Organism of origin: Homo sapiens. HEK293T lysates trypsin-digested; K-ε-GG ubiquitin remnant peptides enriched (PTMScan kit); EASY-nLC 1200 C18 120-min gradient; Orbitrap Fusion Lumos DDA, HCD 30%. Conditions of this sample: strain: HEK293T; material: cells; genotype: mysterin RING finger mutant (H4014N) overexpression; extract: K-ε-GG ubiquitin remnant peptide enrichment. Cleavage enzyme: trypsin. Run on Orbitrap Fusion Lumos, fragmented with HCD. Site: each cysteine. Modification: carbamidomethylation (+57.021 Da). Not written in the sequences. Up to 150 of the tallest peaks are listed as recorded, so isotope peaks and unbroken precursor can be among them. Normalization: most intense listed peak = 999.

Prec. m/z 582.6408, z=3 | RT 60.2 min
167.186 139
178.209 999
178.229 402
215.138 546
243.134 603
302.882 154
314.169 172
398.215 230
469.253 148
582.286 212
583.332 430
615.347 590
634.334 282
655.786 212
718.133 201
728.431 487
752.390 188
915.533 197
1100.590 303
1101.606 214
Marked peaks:
  615.35 y4
  728.43 y5 +L
  1100.59 y9
  752.39 y13++
  243.13 b2 +LE
  314.17 b3 +A
  634.33 y11-H2O++
  215.14 a2
Proposed sequence: LEAFGQGESVLK(+114.04)EPK (confidence 85%)
Error: +0.6 ppm | Share of listed intensity explained: 47% | Bonds covered: 5 of 14 | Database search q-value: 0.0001 | Protein: Protein misato homolog 1 (MSTO1, Q9BUK6) | Organism: Homo sapiens | Measured neutral mass: 1744.901 Da